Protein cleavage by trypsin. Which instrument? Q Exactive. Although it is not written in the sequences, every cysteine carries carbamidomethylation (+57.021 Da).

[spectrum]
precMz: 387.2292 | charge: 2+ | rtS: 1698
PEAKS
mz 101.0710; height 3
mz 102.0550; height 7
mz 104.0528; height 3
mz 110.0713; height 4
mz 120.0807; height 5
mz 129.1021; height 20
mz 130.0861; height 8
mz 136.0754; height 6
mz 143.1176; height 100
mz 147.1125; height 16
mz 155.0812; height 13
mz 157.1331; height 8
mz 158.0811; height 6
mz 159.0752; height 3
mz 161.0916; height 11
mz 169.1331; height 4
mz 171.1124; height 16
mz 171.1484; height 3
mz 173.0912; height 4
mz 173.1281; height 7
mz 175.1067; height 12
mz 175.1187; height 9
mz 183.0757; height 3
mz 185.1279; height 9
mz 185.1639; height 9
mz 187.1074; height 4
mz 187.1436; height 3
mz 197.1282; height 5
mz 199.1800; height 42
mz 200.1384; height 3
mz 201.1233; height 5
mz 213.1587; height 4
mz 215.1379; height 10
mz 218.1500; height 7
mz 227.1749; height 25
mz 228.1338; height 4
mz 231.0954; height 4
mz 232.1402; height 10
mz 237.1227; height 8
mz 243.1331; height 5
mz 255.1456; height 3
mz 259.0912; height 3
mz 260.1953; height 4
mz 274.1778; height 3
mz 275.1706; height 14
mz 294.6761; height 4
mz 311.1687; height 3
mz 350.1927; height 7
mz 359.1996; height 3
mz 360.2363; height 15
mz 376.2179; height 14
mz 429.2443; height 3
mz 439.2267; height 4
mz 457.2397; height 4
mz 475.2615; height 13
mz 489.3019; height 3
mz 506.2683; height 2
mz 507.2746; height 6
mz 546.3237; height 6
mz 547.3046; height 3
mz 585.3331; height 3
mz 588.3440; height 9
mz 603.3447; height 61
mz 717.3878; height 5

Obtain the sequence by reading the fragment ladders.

Precursor neutral mass is 772.444 Da (m/z 387.2292, charge state 2+).

y series, read from the C-terminus, beginning at water plus a proton (19.018):
y1 147.1125: +128.0947 = K
y2 218.1500: +71.0375 = A
y3 275.1706: +57.0206 = G
y4 376.2179: +101.0473 = T
y5 489.3019: +113.0840 = L/I
y6 546.3237: +57.0218 = G
y7 603.3447: +57.0210 = G
Going from the last y ion to the whole peptide (MH+): 170.11 = a mass that would fit A + V, or G + L/I

b series read N-terminus first; origin at a proton (1.007):
b2 171.1124: +170.1051 = a mass that would fit A + V, or G + L/I
b3 228.1338: +57.0214 = G

That gives (170.1051 Da)GGLTGAK; these steps do not settle the rest. Each L may be isoleucine.

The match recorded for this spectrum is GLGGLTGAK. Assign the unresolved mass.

170.1051 Da is GL, whose residues add up to 170.106.
The whole peptide comes to 772.444 Da, against 772.444 measured.

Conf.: very high
Interpreted peaks: 147.1125 [y1], 218.1500 [y2], 275.1706 [y3], 376.2179 [y4], 489.3019 [y5], 546.3237 [y6], 603.3447 [y7], 171.1124 [b2], 228.1338 [b3], 129.1021 [y1-18], 130.0861 [y1-17], 201.1233 [y2-17], 585.3331 [y7-18], 143.1176 [a2], 200.1384 [a3], 159.0752 [TG internal], 187.1436 [LT-28 internal], 197.1282 [LT-18 internal], 215.1379 [LT internal]
Looks chimeric with: EALEELDKGR, 3+, precursor 387.20. Ions: 175.1187 [y1], 232.1402 [y2], 360.2363 [y3], 475.2615 [y4], 588.3440 [y5], 717.3878 [y6]